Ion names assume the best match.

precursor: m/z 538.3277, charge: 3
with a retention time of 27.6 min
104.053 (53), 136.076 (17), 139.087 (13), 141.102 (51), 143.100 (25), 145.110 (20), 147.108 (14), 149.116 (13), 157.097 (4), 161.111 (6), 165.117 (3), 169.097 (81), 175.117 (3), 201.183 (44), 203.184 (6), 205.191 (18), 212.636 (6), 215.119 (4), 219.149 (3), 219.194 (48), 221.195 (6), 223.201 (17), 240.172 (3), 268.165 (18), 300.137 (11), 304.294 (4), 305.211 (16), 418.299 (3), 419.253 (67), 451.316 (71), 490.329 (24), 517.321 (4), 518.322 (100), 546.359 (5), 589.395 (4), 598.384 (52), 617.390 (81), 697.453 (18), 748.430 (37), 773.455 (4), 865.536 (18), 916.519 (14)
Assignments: b2 518.322, int PA 169.097, b3 617.390, y1 451.316, b1 419.253, immonium M 104.053, y2 598.384, int PA-CO 141.102, b4 748.430, a2 490.329, int PAV 268.165, y5 865.536, y3 697.453, cleaved tag 305.211, b6 916.519, int MPA 300.137, a3 589.395
Proposed peptide: (itraq8)-NVVMPAVFK(itraq8)
P(correct): 99%
Molecular formula: C61[13C]14H125N17[15N]2O17S | Precursor error: -1.2 ppm | Intensity explained: 71% | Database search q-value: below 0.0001 | Protein's organism: Acanthochromis polyacanthus | Precursor neutral mass: 1611.961 Da | Order taken from the database: P5-A6

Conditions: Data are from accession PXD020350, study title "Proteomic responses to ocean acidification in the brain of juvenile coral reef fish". The sample was taken from Acanthochromis polyacanthus. Experimental condition: material: whole brain; time: juvenile, 5 weeks old; extract: protein, tryptic peptides, SCX fractionated; mixed channels: control and elevated CO2 (short-term, long-term, inter-generational) for sensitive and tolerant parental phenotypes. Cleavage enzyme: trypsin. Note that the instrument was Q Exactive HF.